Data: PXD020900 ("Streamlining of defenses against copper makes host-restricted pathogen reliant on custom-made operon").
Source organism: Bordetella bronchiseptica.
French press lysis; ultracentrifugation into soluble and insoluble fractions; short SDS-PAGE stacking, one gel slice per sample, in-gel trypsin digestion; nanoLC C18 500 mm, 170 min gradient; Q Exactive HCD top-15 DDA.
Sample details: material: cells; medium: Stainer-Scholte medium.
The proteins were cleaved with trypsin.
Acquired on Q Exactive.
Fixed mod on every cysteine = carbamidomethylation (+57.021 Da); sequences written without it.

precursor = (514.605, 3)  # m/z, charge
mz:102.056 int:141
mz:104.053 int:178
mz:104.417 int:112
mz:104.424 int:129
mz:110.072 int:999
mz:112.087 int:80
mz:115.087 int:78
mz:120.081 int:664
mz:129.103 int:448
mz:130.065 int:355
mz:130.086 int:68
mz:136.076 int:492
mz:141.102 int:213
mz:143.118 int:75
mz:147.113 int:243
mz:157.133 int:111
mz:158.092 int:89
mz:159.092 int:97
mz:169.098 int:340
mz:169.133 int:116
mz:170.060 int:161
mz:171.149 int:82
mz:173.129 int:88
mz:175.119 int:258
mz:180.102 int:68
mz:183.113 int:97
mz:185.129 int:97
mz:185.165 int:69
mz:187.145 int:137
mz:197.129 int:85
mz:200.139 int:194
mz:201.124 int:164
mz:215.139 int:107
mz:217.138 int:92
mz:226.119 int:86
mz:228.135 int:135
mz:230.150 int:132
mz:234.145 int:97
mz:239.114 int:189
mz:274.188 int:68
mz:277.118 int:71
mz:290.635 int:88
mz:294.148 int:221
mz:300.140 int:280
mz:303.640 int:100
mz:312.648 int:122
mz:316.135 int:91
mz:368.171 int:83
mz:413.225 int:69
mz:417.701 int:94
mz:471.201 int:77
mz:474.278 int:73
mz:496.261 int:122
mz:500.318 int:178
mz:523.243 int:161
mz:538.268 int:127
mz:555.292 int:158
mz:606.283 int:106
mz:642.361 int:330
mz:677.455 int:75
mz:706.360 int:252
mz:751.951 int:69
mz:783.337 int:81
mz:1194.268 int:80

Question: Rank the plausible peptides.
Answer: HTFHTLVPAMLM[Oxidation]K - 98%

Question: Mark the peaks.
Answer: y1 +K (147.113), y2 +M[Oxidation] (294.148), y4 +ML (538.268), y6 +PA (706.360), b2 +HT (239.114), b4 +FH (523.243), b5^2 +T (312.648), y1-H2O (129.103), y1-NH3 (130.086), y2-CH4SO (230.150), y2-NH3 (277.118), y6-CH4SO (642.361), b3-H2O (368.171), b5-H2O (606.283), b5-H2O^2 (303.640), internal-PAM (300.140), immonium M (104.053), immonium H (110.072), immonium F (120.081)

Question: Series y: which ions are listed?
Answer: y1, y2, y4 and y6.

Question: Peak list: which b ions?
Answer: b2, b4 and b5.